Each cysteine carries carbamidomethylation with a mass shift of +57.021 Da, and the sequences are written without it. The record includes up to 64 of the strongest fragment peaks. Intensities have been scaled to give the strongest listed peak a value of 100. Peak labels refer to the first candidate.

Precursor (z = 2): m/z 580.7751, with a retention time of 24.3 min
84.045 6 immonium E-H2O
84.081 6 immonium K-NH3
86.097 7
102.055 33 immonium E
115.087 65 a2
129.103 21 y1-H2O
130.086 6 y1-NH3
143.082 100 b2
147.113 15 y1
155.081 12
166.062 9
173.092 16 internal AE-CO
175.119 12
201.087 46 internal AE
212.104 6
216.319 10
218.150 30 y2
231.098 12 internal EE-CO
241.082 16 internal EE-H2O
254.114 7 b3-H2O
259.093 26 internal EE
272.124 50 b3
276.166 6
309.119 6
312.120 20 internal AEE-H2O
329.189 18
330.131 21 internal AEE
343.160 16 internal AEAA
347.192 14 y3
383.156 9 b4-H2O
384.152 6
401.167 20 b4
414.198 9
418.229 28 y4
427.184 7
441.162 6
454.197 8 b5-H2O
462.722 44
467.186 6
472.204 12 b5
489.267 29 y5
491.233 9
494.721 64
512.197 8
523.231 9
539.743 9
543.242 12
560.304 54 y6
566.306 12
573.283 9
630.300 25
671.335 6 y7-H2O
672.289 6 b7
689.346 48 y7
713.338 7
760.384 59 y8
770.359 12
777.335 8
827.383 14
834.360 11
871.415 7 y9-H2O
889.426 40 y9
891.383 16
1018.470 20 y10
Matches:
1) AAEEAEAAAEAK	confident
Molecular formula: C47H77N13O21
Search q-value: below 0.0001
Measured neutral mass: 1159.536 Da
Probable second peptide in the scan: DGPGGM[Oxidation]GPM[Oxidation]GPR (2+, m/z 580.74): y1 (175.119), b5 (384.152), y5 (573.283), y6 (630.300), y7 (777.335), y8 (834.360), y9 (891.383)

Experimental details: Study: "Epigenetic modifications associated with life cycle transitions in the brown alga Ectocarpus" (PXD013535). Source species: Ectocarpus siliculosus. The sample: strain: Ec32; material: histones from isolated nuclei; extract: acid-extracted histones, SDS-PAGE gel band, protease digest. Protease used: trypsin. MS/MS on Q Exactive HF-X, fragmentation by HCD.